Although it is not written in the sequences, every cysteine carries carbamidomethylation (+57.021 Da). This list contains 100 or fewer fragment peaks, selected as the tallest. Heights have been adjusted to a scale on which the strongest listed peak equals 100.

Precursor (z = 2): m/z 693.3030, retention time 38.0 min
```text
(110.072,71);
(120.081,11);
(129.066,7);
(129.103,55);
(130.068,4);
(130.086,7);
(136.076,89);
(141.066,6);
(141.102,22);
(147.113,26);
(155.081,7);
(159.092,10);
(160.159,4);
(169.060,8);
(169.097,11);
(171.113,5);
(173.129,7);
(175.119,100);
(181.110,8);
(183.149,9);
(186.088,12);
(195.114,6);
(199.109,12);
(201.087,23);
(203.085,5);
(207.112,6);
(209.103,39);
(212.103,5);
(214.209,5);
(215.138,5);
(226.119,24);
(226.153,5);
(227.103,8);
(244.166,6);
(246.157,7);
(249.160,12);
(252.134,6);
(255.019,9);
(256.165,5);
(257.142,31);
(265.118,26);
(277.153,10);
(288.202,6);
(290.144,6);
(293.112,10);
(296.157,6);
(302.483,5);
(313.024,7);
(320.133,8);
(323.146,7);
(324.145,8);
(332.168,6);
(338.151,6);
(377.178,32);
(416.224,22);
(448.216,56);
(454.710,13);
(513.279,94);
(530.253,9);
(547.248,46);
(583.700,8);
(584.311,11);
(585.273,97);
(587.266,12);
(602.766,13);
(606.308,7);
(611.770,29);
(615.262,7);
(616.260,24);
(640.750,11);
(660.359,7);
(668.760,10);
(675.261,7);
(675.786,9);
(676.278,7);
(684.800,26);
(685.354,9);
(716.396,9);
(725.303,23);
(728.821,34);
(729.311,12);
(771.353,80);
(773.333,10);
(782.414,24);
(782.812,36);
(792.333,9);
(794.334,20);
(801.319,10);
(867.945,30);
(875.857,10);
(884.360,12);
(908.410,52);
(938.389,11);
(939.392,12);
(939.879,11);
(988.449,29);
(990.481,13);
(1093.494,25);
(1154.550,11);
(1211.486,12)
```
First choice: YEGQHWHASDR - 99%
Modified residues: none
Formula: C60H80N20O19
Theoretical neutral mass: 1384.5909 Da
Error: +0.4 ppm
Share of listed intensity explained: 46%
Precursor neutral mass: 1384.591 Da
Order not fixed by the main ion series: G3-Q4
Annotated peaks:
y1+	175.119
y2+	290.144
y3+	377.178
y4+	448.216
y5+	585.273
y6+	771.353
y7+	908.410
y7++	454.710
y9+	1093.494
y9++	547.248
y10++	611.770
b2+	293.112
b7+	938.389
b10+	1211.486
y10-H2O++	602.766
a2+	265.118
int. HA-CO	181.110
int. GQ	186.088
int. HA	209.103
int. GQH	323.146
int. HW	324.145
Imm-H	110.072
Imm-Y	136.076
Imm-W	159.092
b7+ isotope	939.392

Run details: The specimen is from Homo sapiens. Tandem mass spectra were obtained by HCD.